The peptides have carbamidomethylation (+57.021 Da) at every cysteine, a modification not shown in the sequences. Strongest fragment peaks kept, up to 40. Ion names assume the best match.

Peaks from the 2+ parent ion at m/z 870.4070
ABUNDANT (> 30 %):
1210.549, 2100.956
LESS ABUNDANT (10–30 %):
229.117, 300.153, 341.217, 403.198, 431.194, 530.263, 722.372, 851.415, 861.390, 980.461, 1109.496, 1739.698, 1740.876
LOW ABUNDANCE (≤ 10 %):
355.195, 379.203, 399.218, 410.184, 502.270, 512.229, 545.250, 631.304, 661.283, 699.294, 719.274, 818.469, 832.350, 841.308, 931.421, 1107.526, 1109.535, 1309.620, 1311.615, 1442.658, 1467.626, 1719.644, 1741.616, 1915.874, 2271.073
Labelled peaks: 229.12 = b2, 300.15 = b3, 379.20 = y3, 403.20 = a4, 431.19 = b4, 502.27 = a5, 530.26 = b5, 631.30 = b6, 722.37 = y6, 851.42 = y7, 861.39 = precursor-H2O^2, 980.46 = y8, 1109.50 = y9, 1210.55 = y10, 1309.62 = y11
Likeliest peptide: VEAMVTEEETEITMK [99%]
Calculated monoisotopic mass: 1738.8005 Da | Error: -0.6 ppm | Intensity explained: 58% | Bonds covered: 9 of 14 | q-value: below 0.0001 | Precursor neutral mass: 1738.799 Da | Stretches of unproven order: V1-E2, T10-I12, T13-K15

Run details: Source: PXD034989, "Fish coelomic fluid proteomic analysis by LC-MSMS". The digestion used trypsin. Acquisition instrument: timsTOF Pro.